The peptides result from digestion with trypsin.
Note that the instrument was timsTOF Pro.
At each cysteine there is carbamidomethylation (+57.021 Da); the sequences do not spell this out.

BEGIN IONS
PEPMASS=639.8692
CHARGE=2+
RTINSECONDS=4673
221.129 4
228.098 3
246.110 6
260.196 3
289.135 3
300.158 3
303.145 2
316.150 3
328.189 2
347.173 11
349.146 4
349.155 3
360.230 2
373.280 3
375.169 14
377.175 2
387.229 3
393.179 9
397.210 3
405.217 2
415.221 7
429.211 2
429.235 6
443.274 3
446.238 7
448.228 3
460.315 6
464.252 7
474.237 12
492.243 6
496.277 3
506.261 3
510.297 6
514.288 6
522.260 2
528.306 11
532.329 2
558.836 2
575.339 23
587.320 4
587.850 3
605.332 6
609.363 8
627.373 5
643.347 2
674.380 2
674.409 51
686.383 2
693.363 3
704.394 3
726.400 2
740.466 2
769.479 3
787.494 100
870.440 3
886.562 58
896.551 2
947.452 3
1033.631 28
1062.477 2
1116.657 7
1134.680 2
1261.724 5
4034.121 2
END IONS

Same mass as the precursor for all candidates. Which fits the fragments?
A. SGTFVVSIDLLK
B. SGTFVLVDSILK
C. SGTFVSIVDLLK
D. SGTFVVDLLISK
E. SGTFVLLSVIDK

Option B. Count of matched b and y ions: 9 for A, 14 for B, 9 for C, 8 for D and 9 for E.

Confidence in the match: confident
Identified fragments: y2 (260.20), y3 (373.28), y4 (460.32), y5 (575.34), y6 (674.41), y7 (787.49), y8 (886.56), y9 (1033.63), y10 (1134.68), b3 (246.11), b4 (393.18), b5 (492.24), b6 (605.33), b7 (704.39), y7-18 (769.48), y10-18 (1116.66), y10-18^2+ (558.84), b3-18 (228.10), b4-18 (375.17), b5-18 (474.24), b6-18 (587.32), b7-18 (686.38), a5 (464.25), DSI internal (316.15), LVD internal (328.19), FVL internal (360.23), GTFV internal (405.22), LVDS internal (415.22), DSIL internal (429.24)